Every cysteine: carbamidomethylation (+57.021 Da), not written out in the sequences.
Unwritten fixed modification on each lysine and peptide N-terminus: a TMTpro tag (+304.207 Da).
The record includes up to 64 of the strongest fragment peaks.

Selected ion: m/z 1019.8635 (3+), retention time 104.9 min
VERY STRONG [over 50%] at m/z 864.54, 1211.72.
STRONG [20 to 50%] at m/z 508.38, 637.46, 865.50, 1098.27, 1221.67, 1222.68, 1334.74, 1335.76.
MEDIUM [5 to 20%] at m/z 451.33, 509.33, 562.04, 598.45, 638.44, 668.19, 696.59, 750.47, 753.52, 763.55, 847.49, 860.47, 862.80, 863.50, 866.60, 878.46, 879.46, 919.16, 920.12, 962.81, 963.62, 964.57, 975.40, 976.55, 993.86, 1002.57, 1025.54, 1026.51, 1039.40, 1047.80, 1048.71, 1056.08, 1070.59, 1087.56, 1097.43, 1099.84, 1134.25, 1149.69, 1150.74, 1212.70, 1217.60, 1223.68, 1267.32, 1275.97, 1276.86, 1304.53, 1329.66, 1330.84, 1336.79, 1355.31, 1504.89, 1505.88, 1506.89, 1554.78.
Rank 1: SELEDFPVLGIDCEWVNLEGK 99%
Modifications: only the fixed ones; Elemental formula: C125[13C]14H215N27[15N]4O43S; Calculated mass: 3056.5662 Da; Intensity explained: 48%; Bond coverage: 14 of 20; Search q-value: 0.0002; From protein: Exonuclease 3'-5' domain-containing protein 2 (EXD2, Q9NVH0); Protein positions: 97-117; Taxon: Homo sapiens; Precursor neutral mass: 3056.569 Da; Order not fixed by the main ion series: S1-E4, P7-V8, D12-E14
Fragment annotation: y1+ at 451.33, y2+ at 508.38, y3+ at 637.46, y4+ at 750.47, y5+ at 864.54, y6+ at 963.62, y7+ at 1149.69, y13++ at 919.16, b4+ at 763.55, b5+ at 878.46, b6+ at 1025.54, b8+ at 1221.67, b9+ at 1334.74, b10++ at 696.59, b11+ at 1504.89, b19++ at 1275.97, y5-NH3+ at 847.49, b5-H2O+ at 860.47, y2+ isotope at 509.33, y3+ isotope at 638.44, y5+ isotope at 865.50, b5+ isotope at 879.46, y6+ isotope at 964.57, b9+ isotope at 1335.76

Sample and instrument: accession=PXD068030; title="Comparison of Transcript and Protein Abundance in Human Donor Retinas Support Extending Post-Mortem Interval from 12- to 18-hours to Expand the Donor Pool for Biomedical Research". The sample comes from Homo sapiens. Conditions of this sample: material: retina (macular punch inferior to fovea); mixed in multiplex: post-mortem interval 12 h and 18 h, 7 donors; fraction: high pH fraction 27% acetonitrile. Digestion enzyme: trypsin. The mass spectrometer used was Orbitrap Eclipse, with CID as the fragmentation method. Fragments were measured at unit resolution, so match them within 0.5 m/z.